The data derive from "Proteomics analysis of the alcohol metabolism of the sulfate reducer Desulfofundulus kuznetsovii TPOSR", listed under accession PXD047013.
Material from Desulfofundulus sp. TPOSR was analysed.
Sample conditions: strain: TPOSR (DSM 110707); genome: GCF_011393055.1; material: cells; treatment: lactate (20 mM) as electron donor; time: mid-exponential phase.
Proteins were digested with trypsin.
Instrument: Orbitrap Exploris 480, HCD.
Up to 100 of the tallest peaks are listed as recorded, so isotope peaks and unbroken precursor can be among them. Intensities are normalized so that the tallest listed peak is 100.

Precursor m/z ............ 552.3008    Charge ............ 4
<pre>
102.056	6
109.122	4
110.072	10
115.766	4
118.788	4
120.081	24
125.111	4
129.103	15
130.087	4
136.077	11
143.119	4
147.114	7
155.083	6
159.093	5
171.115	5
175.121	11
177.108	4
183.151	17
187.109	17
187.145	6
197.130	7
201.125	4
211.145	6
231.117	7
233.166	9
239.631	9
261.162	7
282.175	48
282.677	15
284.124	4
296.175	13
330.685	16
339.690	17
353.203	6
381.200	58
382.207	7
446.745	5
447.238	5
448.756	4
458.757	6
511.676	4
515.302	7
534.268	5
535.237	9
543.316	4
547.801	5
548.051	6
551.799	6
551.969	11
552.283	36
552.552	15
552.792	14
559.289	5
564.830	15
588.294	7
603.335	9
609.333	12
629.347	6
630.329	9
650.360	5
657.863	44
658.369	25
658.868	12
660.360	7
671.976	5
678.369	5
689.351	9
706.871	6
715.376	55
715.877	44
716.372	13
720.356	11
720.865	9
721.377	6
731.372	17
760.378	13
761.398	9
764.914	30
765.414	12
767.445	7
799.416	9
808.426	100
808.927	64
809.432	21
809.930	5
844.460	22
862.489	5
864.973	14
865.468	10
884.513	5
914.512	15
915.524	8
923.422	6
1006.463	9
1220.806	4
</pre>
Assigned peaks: imm E at 102.056, imm H at 110.072, y1 at 175.121, internal-PL-CO at 183.151, internal-SV at 187.109, internal-LS at 201.125, internal-PL at 211.145, b4-NH3(2+) at 231.117, b4(2+) at 239.631, b5(2+) at 296.175, b6-H2O(2+) at 330.685, b6(2+) at 339.690, a3 at 353.203, b3 at 381.200, b3 isotope at 382.207, b8(2+) at 446.745, y7(2+) at 458.757, y8(2+) at 515.302, parent-H2O(4+) at 547.801, parent-NH3(4+) at 548.051, y9(2+) at 564.830, y16(3+) at 609.333, y10(2+) at 629.347, y11(2+) at 657.863, y11(2+) isotope at 658.369, y11(2+) 2nd isotope at 658.868, b6-H2O at 660.360, b6 at 678.369, y12-NH3(2+) at 706.871, y12(2+) at 715.376, y12(2+) isotope at 715.877, y12(2+) 2nd isotope at 716.372, y13(2+) at 764.914, y13(2+) isotope at 765.414, y14-H2O(2+) at 799.416, y14(2+) at 808.426, y14(2+) isotope at 808.927, y14(2+) 2nd isotope at 809.432, y14(2+) 3rd isotope at 809.930, y15(2+) at 864.973, y15(2+) isotope at 865.468
Ranked matches:
1. RSHPLSVDGEVLQSIRQER | secure, 99%
Monoisotopic mass: 2205.1614 Da; Mass error: +5.7 ppm; Matched intensity: 60%; Backbone bonds with an ion: 11 of 18; Source protein: UPF0042 nucleotide-binding protein (SAMN02745219_00585, A0A1M6C3S6); Location: 104-122; Measured neutral mass: 2205.174 Da; Residues the ladder does not order: R1-H3, Q13-E18